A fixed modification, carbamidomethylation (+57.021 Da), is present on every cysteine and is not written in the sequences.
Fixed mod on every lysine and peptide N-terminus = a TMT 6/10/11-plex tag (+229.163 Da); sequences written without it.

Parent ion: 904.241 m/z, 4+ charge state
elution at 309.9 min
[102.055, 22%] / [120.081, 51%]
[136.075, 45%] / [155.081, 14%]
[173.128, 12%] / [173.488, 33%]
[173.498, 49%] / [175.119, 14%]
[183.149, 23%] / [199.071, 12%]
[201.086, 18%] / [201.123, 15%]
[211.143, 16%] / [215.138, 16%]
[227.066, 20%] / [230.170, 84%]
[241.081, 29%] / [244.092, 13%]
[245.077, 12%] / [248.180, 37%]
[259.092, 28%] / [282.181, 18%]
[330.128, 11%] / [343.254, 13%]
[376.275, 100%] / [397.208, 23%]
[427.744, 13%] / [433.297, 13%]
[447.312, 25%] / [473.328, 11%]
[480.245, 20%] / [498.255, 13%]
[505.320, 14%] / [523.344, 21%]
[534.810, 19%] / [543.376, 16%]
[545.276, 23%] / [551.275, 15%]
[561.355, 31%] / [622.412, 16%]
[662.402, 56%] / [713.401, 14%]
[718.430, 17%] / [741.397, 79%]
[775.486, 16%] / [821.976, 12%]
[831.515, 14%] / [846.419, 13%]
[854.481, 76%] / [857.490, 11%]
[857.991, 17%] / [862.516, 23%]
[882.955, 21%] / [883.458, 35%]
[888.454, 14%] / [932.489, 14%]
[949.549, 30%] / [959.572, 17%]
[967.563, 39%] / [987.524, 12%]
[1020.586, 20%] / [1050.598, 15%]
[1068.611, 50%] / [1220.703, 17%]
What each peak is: 376.28 -> y1+ +K, 447.31 -> y2+ +A, 561.36 -> y3+ +N, 662.40 -> y4+ +T, 775.49 -> y5+ +I, 862.52 -> y6+ +S, 949.55 -> y7+ +S, 1020.59 -> y8+ +A, 1220.70 -> y10+ +SL, 545.28 -> b3+ +EEG, 741.40 -> b5+ +PV, 854.48 -> b6+ +I, 967.56 -> b7+ +L, 1068.61 -> b8+ +T, 1050.60 -> b8-H2O+, 713.40 -> a5+, 282.18 -> PLA internal, 330.13 -> AEE internal, 397.21 -> PLAD internal, 498.26 -> PLADT internal, 102.06 -> E immonium, 230.17 -> whole tag
Candidates:
- EEGPVILTPLADTIAEEGDTISLASSITNAK | 0.90
Share of listed intensity explained: 49% | Backbone bonds with an ion: 14 of 30 | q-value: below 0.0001 | Measured neutral mass: 3612.935 Da

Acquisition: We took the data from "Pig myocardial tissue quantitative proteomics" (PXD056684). The sample was sourced from Sus scrofa domesticus. The sample: strain: Large White; material: myocardial tissue. The digestion used trypsin. Recorded with HCD fragmentation (instrument: Orbitrap Fusion).